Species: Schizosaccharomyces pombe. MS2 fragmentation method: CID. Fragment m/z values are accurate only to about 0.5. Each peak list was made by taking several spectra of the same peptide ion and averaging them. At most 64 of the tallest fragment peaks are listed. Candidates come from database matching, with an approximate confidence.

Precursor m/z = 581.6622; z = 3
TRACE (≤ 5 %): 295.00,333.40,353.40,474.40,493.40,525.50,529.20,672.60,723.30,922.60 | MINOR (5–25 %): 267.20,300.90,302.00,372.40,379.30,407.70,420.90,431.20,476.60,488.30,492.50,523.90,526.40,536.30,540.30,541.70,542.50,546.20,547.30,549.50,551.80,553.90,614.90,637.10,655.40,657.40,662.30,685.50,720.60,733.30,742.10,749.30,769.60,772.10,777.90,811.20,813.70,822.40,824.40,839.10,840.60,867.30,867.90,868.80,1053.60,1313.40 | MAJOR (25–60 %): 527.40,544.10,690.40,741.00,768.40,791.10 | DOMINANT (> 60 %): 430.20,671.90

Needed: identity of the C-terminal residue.
Arginine, written R.

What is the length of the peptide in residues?
16 amino acid residues.

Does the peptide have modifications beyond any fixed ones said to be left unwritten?
No, there is none to report.

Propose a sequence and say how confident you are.
#1 LESVLLLALTMEPASR, very high

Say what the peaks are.
430.20: y4; 431.20: y4 iso1; 488.30: y9++; 527.40: b10++; 655.40: b6; 657.40: b12++; 690.40: y6; 768.40: b7; 769.60: b7 iso1; 791.10: y7; 1053.60: b10

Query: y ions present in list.
y4, y6, y7 and y9.

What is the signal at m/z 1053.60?
The peak at m/z 1053.60 belongs to b10, i.e. the first 10 residues (LESVLLLALT), charge 1+.

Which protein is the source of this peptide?
Fatty acid synthase subunit alpha (fas2, Q10289), residues 261 to 276.

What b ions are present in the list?
b6, b7, b10 and b12.